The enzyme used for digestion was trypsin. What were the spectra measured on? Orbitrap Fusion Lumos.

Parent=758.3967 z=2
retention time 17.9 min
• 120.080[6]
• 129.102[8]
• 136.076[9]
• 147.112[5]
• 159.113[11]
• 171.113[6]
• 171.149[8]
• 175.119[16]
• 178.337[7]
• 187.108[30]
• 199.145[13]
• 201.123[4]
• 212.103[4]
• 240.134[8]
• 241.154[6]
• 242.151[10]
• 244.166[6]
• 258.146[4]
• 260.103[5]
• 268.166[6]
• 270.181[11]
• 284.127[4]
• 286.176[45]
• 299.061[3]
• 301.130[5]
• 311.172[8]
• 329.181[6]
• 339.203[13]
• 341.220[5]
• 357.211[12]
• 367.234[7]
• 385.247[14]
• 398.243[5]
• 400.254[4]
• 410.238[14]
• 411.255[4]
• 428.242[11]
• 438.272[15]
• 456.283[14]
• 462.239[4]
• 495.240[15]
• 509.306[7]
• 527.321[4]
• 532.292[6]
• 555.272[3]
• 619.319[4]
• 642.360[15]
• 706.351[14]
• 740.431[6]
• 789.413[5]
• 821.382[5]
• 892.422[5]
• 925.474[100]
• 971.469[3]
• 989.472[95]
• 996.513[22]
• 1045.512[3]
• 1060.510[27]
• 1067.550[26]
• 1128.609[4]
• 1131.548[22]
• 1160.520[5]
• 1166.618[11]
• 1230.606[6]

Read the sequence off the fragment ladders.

Precursor (2+) at m/z 758.3967: neutral mass 1514.779 Da.

y ladder as read from the C-terminus, with water plus a proton (19.018) as the base:
y1 175.119: +156.101 = R
y? 532.292: +357.173 = an unassigned stretch
y? 619.319: +87.027 = S
y? 706.351: +87.032 = S
y? 821.382: +115.031 = D
y? 892.422: +71.040 = A
y? 989.472: +97.050 = P
y? 1060.510: +71.038 = A
y? 1131.548: +71.038 = A
y? 1230.606: +99.058 = V
Taking the last y ion from MH+ leaves 285.18 = an unassigned stretch

Reading the b ions from the N-terminus, with a proton (1.007) as the start:
b2 187.108: +186.101 = a mass that would fit S + V
b3 286.176: +99.068 = V
b4 385.247: +99.071 = V
b5 456.283: +71.036 = A
b6 527.321: +71.038 = A

These steps get as far as [186.101]VVAAPADSS[357.173]R, leaving the gaps open.

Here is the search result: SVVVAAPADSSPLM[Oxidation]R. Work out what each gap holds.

SV accounts for the 186.101 gap (calc. 186.100).
PLM[Oxidation] accounts for the 357.173 gap (calc. 357.172).
The whole peptide comes to 1514.776 Da, against 1514.779 measured.

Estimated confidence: 99%
What each peak is: y9-CH4SO (925.474), y9 (989.472), b3 (286.176), b2 (187.108), y10 (1060.510), y11-CH4SO (1067.550), y10-CH4SO (996.513), y11 (1131.548), y1 (175.119), y9²⁺ (495.240), b5-H2O (438.272), y6-CH4SO (642.360), y6 (706.351), b4 (385.247), b5 (456.283), internal VV (199.145), internal VAAP (339.203), a2 (159.113), y12-CH4SO (1166.618), internal VVA (270.181), internal VAA (242.151), internal AAPA (311.172), internal AAP (240.134), internal VV-CO (171.149), b6-H2O (509.306), b4-H2O (367.234), y12 (1230.606), internal VA (171.113), b3-H2O (268.166), y4 (532.292), internal VVAA (341.220), y7 (821.382), y8 (892.422), y5 (619.319), b6 (527.321), internal PAD (284.127), y9-H2O (971.469)